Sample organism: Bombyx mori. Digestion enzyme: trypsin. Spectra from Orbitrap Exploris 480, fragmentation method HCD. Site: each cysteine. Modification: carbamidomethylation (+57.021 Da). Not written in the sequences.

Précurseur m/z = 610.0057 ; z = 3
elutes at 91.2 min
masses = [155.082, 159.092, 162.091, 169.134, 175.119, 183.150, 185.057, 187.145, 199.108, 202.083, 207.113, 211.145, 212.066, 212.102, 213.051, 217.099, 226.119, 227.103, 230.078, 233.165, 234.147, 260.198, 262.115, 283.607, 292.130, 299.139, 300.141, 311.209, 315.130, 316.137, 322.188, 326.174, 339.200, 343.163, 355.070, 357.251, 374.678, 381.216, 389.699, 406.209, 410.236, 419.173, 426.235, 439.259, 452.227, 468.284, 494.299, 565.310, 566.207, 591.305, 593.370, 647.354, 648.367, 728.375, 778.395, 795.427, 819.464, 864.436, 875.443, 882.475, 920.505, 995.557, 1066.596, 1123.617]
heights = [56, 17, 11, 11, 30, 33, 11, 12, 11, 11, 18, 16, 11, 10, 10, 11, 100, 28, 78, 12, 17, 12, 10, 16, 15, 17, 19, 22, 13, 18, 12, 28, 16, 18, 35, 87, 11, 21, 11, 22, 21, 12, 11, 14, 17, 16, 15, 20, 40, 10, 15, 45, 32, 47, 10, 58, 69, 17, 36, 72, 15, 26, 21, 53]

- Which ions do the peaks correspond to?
  y2 +SK: 234.147
y3 +F: 381.216
y4 +L: 494.299
y5 +V: 593.370
y7 +PE: 819.464
y7 2+: 410.236
y8 +T: 920.505
b2 +FN: 262.115
b7: 795.427
y10-H2O 2+: 565.310
b7-NH3: 778.395
b7-NH3 2+: 389.699

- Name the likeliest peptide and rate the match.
  1. FNKPPPNITPEVLFSK (99%)
Probable co-eluting peptide: DNLFYIYNR [z=2] - y1 175.119, b2 230.078, b3 343.163, y3 452.227, y5 728.375, y6 875.443